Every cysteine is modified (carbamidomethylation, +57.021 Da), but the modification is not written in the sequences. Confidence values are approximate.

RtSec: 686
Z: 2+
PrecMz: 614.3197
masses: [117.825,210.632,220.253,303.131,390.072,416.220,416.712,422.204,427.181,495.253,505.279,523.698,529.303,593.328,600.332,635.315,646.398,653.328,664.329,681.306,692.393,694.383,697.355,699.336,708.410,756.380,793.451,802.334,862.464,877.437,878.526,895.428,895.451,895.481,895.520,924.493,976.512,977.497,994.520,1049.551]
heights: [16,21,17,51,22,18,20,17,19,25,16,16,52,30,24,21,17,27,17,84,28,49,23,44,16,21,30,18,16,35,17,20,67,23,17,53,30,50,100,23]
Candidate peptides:
  SNTPIS(fo)APVVTN | tentative, 40%
  anything else | tentative, 60%
Precursor neutral mass: 1226.625 Da
Annotation: y5 at 529.303, y6 at 600.332, b3 at 303.131, b7 at 699.336, b9 at 895.451, b10 at 994.520, y7-H2O at 697.355, b5-H2O at 495.253, b9-H2O at 877.437, b10-H2O at 976.512, b10-NH3 at 977.497, internal PIS(fo)APV at 593.328

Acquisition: Digestion: trypsin. Instrument: timsTOF Pro; fragmentation: CID.